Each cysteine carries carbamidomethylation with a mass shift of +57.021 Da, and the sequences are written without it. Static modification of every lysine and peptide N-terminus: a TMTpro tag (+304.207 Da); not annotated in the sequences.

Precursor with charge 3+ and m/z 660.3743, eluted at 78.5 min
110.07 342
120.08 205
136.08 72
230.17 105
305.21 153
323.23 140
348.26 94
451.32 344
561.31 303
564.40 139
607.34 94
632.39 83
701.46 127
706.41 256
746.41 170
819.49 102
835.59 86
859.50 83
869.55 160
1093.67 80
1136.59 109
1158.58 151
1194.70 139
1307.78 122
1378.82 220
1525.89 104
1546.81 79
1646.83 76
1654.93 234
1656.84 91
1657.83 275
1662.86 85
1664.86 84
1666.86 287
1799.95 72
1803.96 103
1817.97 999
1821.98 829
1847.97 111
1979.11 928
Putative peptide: TNSVIAMDLAVSK plus a sodium ion in place of a proton (+21.982 Da), site not determined
Estimated probability: 40%
Peak assignments:
mz,ion
305.21,whole tag
451.32,y1
607.34,b3
706.41,b4
819.49,b5
1158.58,b8
1979.11,precursor

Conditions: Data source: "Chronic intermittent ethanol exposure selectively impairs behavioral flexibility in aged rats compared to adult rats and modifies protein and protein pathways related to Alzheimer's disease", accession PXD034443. Biological source: Rattus norvegicus. The sample: material: hippocampus; time: aged (70 weeks old at start); tmt mix: ethanol gavage and water gavage rats; fraction: 9. The digesting enzyme was trypsin. The instrument used was Q Exactive HF.